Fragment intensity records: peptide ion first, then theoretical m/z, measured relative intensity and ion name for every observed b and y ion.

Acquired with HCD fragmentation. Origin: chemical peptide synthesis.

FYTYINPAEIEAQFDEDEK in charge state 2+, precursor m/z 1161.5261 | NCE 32
147.113 (4) y1
276.155 (12) y2
311.139 (57) b2
412.187 (79) b3
520.225 (15) y4
575.250 (12) b4
635.252 (24) y5
688.334 (8) b5
760.841 (9) y13++
782.320 (41) y6
802.377 (7) b6
899.430 (1) b7
910.379 (21) y7
981.416 (44) y8
1099.510 (2) b9
1110.459 (39) y9
1223.543 (29) y10
1352.585 (17) y11
1423.622 (13) y12
1520.675 (100) y13
1634.718 (40) y14
1747.802 (9) y15
1910.865 (2) y16

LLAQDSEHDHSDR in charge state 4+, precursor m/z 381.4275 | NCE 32
175.119 (76) y1
227.175 (17) b2
257.622 (7) y4++
290.146 (11) y2
315.136 (13) y5++
377.178 (46) y3
383.665 (69) y6++
448.186 (11) y7++
491.702 (46) y8++
514.237 (100) y4
549.216 (59) y9++
613.245 (10) y10++
629.264 (68) y5
648.764 (18) y11++
766.323 (33) y6
895.365 (7) y7
982.397 (9) y8
1097.424 (8) y9

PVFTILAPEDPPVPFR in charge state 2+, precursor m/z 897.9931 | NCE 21
175.119 (3) y1
197.128 (7) b2
344.197 (12) b3
419.240 (24) y3
445.245 (16) b4
558.329 (25) b5
671.413 (41) b6
712.414 (58) y6
742.450 (61) b7
827.441 (4) y7
1053.536 (100) y9
1083.572 (17) b10
1124.573 (47) y10
1237.658 (33) y11
1350.742 (5) y12
1376.746 (7) b13
1451.789 (4) y13

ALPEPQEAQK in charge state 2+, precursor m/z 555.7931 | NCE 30
147.113 (3) y1
185.128 (8) b2
275.171 (1) y2
282.181 (1) b3
346.208 (3) y3
350.685 (21) y6++
411.224 (1) b4
415.206 (1) y7++
463.733 (96) y8++
475.251 (3) y4
520.275 (1) y9++
603.310 (1) y5
700.362 (100) y6
829.405 (7) y7
926.458 (36) y8

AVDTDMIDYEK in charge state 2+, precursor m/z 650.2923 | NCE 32
147.113 (59) y1
171.113 (70) b2
276.155 (14) y2
286.140 (22) b3
387.187 (5) b4
439.219 (32) y3
502.214 (4) b5
554.246 (37) y4
667.330 (24) y5
798.370 (27) y6
913.397 (36) y7
1014.445 (34) y8
1129.472 (100) y9

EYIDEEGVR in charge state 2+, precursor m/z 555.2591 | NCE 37
175.119 (21) y1
274.187 (3) y2
293.113 (14) b2
331.209 (36) y3
406.197 (1) b3
460.251 (30) y4
521.224 (1) b4
589.294 (52) y5
704.321 (100) y6
817.405 (43) y7
980.468 (2) y8

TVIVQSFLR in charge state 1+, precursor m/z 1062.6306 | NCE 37
175.119 (65) y1
201.123 (91) b2
288.203 (11) y2
314.207 (100) b3
413.276 (11) b4
435.271 (9) y3
522.303 (14) y4

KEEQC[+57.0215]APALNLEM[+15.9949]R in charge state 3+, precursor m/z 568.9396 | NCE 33
175.119 (43) y1
258.127 (11) b4++
282.644 (9) y4++
322.154 (37) y2
338.142 (43) b5++
339.666 (4) y5++
373.661 (38) b6++
422.187 (19) b7++
451.197 (72) y3
457.705 (6) b8++
480.253 (43) y8++
514.247 (3) b9++
515.246 (27) b4
515.771 (2) y9++
564.281 (54) y4
627.811 (3) b11++
675.277 (39) b5
678.324 (93) y5
746.314 (100) b6
791.408 (36) y6
843.367 (3) b7
862.445 (20) y7
914.404 (71) b8
959.498 (36) y8
1027.488 (9) b9
1141.531 (5) b10